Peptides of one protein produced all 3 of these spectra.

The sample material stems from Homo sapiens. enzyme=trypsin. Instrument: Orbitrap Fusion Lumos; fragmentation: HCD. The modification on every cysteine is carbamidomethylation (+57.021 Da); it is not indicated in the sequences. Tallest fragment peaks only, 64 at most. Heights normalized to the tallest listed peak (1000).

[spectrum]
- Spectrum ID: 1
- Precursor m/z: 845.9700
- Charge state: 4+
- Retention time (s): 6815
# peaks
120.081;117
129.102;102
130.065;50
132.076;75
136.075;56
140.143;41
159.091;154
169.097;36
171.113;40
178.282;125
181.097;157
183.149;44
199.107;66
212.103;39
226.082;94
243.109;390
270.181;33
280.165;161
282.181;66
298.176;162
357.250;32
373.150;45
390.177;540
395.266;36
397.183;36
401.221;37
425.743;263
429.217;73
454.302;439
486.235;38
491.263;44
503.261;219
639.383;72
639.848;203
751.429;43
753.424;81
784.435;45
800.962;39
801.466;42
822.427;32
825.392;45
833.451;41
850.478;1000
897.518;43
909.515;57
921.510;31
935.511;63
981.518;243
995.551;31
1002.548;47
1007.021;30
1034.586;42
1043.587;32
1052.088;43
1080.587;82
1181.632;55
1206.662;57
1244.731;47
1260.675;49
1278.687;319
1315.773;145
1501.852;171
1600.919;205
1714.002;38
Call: NQFLPALITAVLTNHLAWVPTVMPNGQPPIK, probability 99%
What each peak is:
120.081 → Imm-F
129.102 → y1-H2O
159.091 → Imm-W
169.097 → int. PA
171.113 → int. AV
181.097 → int. PT-H2O
199.107 → int. PT
212.103 → int. PN
226.082 → b2-NH3
243.109 → b2
280.165 → int. VPT-H2O
282.181 → int. LPA
298.176 → int. VPT
357.250 → y3
373.150 → b3-NH3
390.177 → b3
395.266 → int. LPAL
397.183 → int. PNGQ
425.743 → y8++
429.217 → int. PTVM
454.302 → y4
486.235 → b4-NH3
491.263 → y9++
503.261 → b4
639.383 → y6
639.848 → y12++
753.424 → y7
784.435 → b7
833.451 → y8-NH3
850.478 → y8
897.518 → b8
909.515 → b17++
981.518 → y9
1002.548 → b18++
1043.587 → b19-NH3++
1052.088 → b19++
1080.587 → y10
1181.632 → y11
1260.675 → y12-H2O
1278.687 → y12

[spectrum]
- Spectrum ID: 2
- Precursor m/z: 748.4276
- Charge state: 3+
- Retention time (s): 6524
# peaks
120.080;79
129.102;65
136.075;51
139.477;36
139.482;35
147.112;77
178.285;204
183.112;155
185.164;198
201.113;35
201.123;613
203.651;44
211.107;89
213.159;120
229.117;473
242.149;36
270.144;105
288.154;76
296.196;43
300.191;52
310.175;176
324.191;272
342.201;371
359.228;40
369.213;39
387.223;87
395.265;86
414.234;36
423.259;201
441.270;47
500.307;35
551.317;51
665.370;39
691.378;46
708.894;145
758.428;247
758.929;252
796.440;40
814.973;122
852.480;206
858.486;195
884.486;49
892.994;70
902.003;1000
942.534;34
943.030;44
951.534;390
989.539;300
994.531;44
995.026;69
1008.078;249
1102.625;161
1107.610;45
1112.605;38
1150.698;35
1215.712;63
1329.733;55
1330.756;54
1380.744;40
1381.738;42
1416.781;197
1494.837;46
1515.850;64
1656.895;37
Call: EVLVSSLVSNLLHSTLQLYK, probability 99%
What each peak is:
129.102 → y1-H2O
136.075 → Imm-Y
147.112 → y1
185.164 → int. VL-CO
201.123 → a2
211.107 → b2-H2O
213.159 → int. VL
229.117 → b2
242.149 → int. LQ
270.144 → int. SSL-H2O
288.154 → int. SSL
300.191 → int. LVS
310.175 → y2
324.191 → b3-H2O
342.201 → b3
387.223 → int. LVSS
414.234 → int. LVSN
423.259 → y3
441.270 → b4
551.317 → y4
708.894 → y12++
758.428 → y13++
758.929 → y13++ isotope
814.973 → y14++
852.480 → y7
858.486 → y15++
892.994 → y16-H2O++
902.003 → y16++
942.534 → y17-H2O++
943.030 → y17-NH3++
951.534 → y17++
989.539 → y8
1008.078 → y18++
1102.625 → y9
1215.712 → y10
1416.781 → y12
1515.850 → y13

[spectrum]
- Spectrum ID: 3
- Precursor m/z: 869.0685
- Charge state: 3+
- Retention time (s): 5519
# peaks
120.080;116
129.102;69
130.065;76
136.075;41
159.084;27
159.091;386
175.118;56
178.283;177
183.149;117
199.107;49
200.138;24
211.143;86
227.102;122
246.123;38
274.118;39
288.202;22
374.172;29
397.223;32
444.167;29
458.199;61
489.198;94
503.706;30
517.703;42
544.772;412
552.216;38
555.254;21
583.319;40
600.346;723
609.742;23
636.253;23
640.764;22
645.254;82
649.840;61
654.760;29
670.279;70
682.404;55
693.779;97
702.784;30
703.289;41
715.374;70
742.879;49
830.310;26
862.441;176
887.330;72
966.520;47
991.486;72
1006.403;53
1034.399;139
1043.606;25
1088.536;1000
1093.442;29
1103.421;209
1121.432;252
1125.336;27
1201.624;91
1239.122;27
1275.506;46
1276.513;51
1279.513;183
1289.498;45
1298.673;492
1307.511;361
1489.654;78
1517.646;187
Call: DARDPDCGFSWPLPEFDPSQIR, probability 99%
What each peak is:
120.080 → Imm-F
159.091 → Imm-W
175.118 → y1
183.149 → int. PL-CO
199.107 → int. PE-CO
211.143 → int. PL
227.102 → int. PE
246.123 → int. SW-CO
274.118 → int. SW
288.202 → y2
374.172 → int. PEF
397.223 → int. WPL
444.167 → b8++
458.199 → b4
489.198 → int. PEFD
517.703 → b9++
544.772 → y9++
552.216 → b10-H2O++
555.254 → b5
583.319 → y5-NH3
600.346 → y5
645.254 → b11-H2O++
649.840 → y11++
670.279 → b6
693.779 → b12-H2O++
702.784 → b12++
703.289 → b12++ isotope
715.374 → y6
742.879 → y12++
830.310 → b7
862.441 → y7
887.330 → b8
991.486 → y8
1006.403 → a9
1034.399 → b9
1088.536 → y9
1093.442 → a10
1103.421 → b10-H2O
1121.432 → b10
1201.624 → y10
1279.513 → a11
1289.498 → b11-H2O
1298.673 → y11
1307.511 → b11
1489.654 → a13
1517.646 → b13

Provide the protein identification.
Folliculin-interacting protein 1 (FNIP1, Q8TF40).

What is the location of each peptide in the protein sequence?
DARDPDCGFSWPLPEFDPSQIR (22-43), NQFLPALITAVLTNHLAWVPTVMPNGQPPIK (449-479), EVLVSSLVSNLLHSTLQLYK (1076-1095).

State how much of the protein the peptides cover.
They account for 73 of the protein's 1166 residues (6%).